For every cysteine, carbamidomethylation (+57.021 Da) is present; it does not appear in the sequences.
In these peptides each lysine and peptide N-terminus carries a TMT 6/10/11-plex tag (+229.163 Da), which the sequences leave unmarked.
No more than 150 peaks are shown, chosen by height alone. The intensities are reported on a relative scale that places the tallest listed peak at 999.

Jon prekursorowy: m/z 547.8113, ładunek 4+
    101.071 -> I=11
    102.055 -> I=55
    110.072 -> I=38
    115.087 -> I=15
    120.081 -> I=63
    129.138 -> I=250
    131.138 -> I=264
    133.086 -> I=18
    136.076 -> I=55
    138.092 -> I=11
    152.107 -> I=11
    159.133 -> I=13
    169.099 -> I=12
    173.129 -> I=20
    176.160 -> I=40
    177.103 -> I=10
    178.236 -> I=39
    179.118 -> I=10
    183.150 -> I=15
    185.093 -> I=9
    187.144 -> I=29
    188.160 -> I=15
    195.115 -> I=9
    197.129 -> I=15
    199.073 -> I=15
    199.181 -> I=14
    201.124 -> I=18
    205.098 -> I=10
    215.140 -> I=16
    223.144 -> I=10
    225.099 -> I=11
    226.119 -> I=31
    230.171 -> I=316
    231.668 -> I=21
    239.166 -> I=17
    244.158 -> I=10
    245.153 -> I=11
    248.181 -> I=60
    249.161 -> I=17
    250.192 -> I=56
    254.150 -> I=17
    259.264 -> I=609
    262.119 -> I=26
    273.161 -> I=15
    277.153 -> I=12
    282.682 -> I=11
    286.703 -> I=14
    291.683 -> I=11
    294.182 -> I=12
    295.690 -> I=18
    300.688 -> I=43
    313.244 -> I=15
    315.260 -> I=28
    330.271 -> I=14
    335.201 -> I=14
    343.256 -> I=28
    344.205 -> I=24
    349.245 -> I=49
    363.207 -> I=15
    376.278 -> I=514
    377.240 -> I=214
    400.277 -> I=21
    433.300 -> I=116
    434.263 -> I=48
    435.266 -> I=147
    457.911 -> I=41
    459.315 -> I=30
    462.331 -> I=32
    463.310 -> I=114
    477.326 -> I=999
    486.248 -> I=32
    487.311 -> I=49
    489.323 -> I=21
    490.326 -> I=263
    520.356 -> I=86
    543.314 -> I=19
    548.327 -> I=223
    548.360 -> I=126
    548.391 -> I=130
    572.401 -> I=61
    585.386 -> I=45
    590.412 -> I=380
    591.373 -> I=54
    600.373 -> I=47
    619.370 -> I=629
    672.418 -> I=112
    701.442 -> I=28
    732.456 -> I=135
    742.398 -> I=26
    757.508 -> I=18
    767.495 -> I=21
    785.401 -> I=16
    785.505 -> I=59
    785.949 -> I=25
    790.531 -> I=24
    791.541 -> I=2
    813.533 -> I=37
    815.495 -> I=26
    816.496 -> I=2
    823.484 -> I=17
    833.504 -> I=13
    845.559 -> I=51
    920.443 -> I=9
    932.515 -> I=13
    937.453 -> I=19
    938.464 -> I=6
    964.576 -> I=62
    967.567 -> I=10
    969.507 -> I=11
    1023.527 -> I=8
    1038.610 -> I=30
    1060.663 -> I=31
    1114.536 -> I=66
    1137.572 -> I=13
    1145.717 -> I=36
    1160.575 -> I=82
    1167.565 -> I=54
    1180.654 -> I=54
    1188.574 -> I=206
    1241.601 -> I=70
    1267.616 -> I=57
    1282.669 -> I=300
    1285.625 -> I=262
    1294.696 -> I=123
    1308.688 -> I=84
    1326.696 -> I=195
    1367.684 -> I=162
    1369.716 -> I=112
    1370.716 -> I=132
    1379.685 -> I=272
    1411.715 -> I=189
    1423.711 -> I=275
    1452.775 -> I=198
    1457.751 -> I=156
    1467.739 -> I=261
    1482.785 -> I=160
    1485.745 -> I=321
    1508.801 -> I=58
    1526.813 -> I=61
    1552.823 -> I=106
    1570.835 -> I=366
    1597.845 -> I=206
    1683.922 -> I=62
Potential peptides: {"FIELTTSEPISILTK with a calcium ion in place of two protons (+37.947 Da); the site is not settled": "very likely, 90%"}
Organism: Bacillus subtilis | Precursor neutral mass: 2187.216 Da
Identified fragments:
m/z 376.278: y1
m/z 477.326: y2
m/z 239.166: y2^2
m/z 590.412: y3
m/z 790.531: y5
m/z 377.240: b1
m/z 490.326: b2
m/z 619.370: b3
m/z 732.456: b4
m/z 833.504: b5
m/z 1188.574: b8
m/z 1285.625: b9
m/z 1485.745: b11
m/z 459.315: y2-H2O
m/z 572.401: y3-H2O
m/z 286.703: y3-H2O^2
m/z 815.495: b5-H2O
m/z 1267.616: b9-H2O
m/z 1467.739: b11-H2O
m/z 349.245: a1
m/z 462.331: a2
m/z 591.373: a3
m/z 1160.575: a8
m/z 1457.751: a11
m/z 543.314: precursor-H2O^4
m/z 173.129: int. IS-CO
m/z 187.144: int. LT-CO
m/z 197.129: int. LT-H2O
m/z 201.124: int. IS
m/z 215.140: int. LT
m/z 102.055: imm. E
m/z 120.081: imm. F
m/z 230.171: cleaved tag
m/z 129.138: reporter ion
m/z 131.138: reporter ion
m/z 791.541: y5+i
m/z 816.496: b5-H2O+i

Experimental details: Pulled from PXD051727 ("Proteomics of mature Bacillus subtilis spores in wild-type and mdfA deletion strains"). The sample was prepared from Bacillus subtilis PY79. Sample details: strain: PY79; material: mature spores; extract: high pH reversed-phase peptide fraction; fraction: 6. Protease for the digest: trypsin. Spectrometer: Orbitrap Fusion.